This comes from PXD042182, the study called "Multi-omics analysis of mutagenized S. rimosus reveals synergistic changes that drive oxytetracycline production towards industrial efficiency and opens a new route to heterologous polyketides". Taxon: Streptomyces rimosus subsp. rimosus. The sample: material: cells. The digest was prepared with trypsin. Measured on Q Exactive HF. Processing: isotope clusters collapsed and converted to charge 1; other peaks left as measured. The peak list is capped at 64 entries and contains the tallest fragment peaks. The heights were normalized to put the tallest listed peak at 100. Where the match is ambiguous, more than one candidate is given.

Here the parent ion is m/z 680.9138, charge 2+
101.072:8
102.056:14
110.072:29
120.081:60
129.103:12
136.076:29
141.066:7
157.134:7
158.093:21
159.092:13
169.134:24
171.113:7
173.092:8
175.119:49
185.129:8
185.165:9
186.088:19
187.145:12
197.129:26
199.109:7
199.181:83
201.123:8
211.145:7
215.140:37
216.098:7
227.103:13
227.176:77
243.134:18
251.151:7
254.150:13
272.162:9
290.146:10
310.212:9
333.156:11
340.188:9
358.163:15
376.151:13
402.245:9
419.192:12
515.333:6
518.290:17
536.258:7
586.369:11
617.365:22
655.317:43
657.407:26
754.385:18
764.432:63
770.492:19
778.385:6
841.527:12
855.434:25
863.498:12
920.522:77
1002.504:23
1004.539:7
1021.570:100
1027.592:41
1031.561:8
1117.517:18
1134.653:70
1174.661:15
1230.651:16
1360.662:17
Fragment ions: 175.12 is y1+ +R; 518.29 is y4+ +TLE; 617.37 is y5+ +V; 764.43 is y6+ +F; 863.50 is y7+ +V; 920.52 is y8+ +G; 1021.57 is y9+ +T; 1134.65 is y10+ +L; 227.18 is b2+ +LL; 158.09 is y1-NH3+; 1004.54 is y9-NH3+; 199.18 is a2+; 187.15 is LT-CO internal; 197.13 is LT-H2O internal; 201.12 is VT internal; 215.14 is LT internal; 243.13 is LE internal; 254.15 is LTG-H2O internal; 272.16 is LTG internal; 102.06 is imm. E; 120.08 is imm. F
Peptide call: LLLTGVFVTLER, 99%
Molecular formula: C64H109N15O17
Precursor mass error: +0.3 ppm
Backbone bonds with an ion: 8 of 11
Order not shown by the fragments: T9-E11